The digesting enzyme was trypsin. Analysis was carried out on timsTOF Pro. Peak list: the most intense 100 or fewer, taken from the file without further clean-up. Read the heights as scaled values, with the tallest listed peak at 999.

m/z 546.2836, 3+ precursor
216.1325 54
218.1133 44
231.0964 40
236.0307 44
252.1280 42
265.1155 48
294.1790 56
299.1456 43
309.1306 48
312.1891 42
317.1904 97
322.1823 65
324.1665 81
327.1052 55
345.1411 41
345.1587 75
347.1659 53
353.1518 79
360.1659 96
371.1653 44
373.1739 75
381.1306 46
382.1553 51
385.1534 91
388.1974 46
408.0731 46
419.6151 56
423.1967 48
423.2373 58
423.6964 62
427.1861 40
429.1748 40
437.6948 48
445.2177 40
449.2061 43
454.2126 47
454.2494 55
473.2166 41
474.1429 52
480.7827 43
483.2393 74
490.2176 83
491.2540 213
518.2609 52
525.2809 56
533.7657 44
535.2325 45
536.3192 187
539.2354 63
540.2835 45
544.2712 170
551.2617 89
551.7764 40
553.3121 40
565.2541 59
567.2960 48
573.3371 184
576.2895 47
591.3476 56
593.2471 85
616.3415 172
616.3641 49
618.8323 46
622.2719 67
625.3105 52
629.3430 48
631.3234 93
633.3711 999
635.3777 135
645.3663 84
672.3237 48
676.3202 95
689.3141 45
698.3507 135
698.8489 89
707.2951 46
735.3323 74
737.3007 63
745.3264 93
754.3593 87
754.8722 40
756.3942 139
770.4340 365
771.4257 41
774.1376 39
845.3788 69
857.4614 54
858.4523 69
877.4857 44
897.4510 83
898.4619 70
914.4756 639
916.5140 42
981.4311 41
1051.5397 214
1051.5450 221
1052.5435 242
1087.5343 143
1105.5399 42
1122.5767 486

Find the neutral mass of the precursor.
First m/z − 1.00728, then × 3: 1635.829 Da.

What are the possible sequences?
- LQC[Carbamidomethyl]LAHGSHPITFR [secure, 99%]

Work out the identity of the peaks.
- internal PIT-H2O, 294.1790
- internal PIT, 312.1891
- y5++, 317.1904
- y2, 322.1823
- internal C[Carbamidomethyl]LA, 345.1587
- b3-NH3, 385.1534
- y3, 423.2373
- internal QC[Carbamidomethyl]LA, 473.2166
- y4, 536.3192
- precursor-H2O+++, 540.2835
- b10++, 551.2617
- y5-NH3, 616.3415
- y5, 633.3711
- y12++, 698.3507
- y12++ M+1, 698.8489
- y6, 770.4340
- y7, 857.4614
- y8-NH3, 897.4510
- y8-NH3 M+1, 898.4619
- y8, 914.4756
- y9, 1051.5450
- y9 M+1, 1052.5435
- y10-NH3, 1105.5399
- y10, 1122.5767

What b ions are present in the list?
b10.

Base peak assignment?
The ion y5 accounts for m/z 633.3711: the last 5 residues (PITFR), charge 1+.